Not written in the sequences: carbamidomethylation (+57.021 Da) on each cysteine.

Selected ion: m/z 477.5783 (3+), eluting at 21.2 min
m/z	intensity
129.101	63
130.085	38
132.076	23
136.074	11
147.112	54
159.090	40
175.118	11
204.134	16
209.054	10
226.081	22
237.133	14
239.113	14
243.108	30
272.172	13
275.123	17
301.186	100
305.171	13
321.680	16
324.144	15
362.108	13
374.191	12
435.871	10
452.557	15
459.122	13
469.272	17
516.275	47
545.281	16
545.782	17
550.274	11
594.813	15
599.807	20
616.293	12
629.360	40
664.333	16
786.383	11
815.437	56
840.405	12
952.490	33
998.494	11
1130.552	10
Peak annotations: y1+ +K (147.112); y2+ +G (204.134); y3+ +P (301.186); y5+ +TN (516.275); y6+ +I (629.360); y7+ +W (815.437); y8+ +H (952.490); y9++ +H (545.281); y10++ +V (594.813); b2+ +NQ (243.108); b5+ +VHH (616.293); b9+ (1130.552); y1-H2O+ (129.101); y1-NH3+ (130.085); b2-NH3+ (226.081); b8-H2O+ (998.494); internal VH (237.133); internal HH (275.123); internal HW (324.144); internal VHH (374.191); imm. W (159.090); y9++ M+1 (545.782)
Sequences that fit:
1. NQVHHWITNPGK: almost certain, 99%
PTMs: none; Chemical formula: C64H95N21O17; Precursor mass error: -5.9 ppm; Share of listed intensity explained: 73%; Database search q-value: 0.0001; Species: Flavobacterium johnsoniae

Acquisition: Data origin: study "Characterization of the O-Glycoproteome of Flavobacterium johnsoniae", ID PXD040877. Taxonomy: Flavobacterium johnsoniae UW101. Enzyme: trypsin. Instrument used: Orbitrap Fusion Lumos.